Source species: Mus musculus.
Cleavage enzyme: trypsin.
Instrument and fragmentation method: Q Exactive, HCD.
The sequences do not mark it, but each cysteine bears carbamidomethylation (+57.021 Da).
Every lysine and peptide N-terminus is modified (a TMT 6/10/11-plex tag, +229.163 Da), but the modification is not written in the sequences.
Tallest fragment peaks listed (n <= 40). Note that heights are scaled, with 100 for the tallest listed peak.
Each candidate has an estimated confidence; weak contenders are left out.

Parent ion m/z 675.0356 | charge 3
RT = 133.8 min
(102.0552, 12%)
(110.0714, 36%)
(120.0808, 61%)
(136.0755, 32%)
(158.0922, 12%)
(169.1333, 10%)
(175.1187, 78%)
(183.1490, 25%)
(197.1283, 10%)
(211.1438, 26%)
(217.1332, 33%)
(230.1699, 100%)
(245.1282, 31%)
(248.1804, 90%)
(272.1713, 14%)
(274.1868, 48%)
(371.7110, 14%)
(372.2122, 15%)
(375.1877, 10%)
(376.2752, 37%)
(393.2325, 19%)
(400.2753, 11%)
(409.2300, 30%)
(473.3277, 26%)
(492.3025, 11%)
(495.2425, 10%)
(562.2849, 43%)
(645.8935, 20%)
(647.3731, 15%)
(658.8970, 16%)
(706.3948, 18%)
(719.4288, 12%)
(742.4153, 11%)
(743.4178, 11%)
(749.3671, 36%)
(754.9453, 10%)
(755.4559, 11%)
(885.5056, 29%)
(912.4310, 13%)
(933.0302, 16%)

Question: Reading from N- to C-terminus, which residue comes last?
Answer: Arginine, i.e. R.

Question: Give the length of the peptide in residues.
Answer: Residue count: 15.

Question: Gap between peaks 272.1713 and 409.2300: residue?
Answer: For a gap of 137.0587, the match is histidine (H), with residue mass 137.0589.

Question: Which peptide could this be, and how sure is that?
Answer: MSNIPLLLYPQDHPR
Probability correct: 99%

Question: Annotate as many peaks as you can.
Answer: 110.0714 immonium H; 136.0755 immonium Y; 158.0922 y1-17; 175.1187 y1; 230.1699 tag ion; 272.1713 y2; 375.1877 y6^2+; 409.2300 y3; 562.2849 b3; 749.3671 y6; 885.5056 b6; 912.4310 y7

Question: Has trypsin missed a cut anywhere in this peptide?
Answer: No, none.

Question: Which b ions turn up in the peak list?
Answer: b3 and b6.